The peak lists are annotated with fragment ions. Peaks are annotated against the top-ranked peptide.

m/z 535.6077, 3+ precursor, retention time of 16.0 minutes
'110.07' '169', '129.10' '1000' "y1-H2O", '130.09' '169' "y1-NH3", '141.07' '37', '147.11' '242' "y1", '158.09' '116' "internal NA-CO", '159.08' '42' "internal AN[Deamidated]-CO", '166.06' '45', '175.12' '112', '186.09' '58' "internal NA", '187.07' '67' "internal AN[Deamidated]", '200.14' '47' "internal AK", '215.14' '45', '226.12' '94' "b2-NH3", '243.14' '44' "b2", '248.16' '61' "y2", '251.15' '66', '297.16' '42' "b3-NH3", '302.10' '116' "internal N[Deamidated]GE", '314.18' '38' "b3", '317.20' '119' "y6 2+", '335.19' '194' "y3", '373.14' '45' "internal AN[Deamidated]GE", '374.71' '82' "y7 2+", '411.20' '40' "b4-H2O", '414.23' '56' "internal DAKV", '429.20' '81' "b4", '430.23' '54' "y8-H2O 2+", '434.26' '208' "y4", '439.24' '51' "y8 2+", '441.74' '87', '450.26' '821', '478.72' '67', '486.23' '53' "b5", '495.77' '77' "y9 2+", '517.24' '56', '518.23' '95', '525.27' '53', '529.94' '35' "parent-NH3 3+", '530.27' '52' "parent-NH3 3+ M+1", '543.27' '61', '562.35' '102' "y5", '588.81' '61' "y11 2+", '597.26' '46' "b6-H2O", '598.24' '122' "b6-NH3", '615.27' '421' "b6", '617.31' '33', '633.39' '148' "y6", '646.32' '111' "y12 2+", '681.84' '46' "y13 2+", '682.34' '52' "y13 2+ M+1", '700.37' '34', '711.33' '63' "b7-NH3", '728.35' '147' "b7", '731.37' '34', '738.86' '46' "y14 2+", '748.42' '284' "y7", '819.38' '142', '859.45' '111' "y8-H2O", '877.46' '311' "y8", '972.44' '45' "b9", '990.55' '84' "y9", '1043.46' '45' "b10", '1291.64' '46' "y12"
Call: KNAN[Deamidated]GEIEDAKVSTK
How sure: very high, 98%
Modifications: deamidation on N4 | Molecular formula: C66H113N19O27 | Explained intensity: 74% | Bonds covered: 14 of 14 | Order not fixed by the main ion series: none

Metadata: Protein cleavage by trypsin. Recorded with HCD fragmentation (instrument: Orbitrap Exploris 480).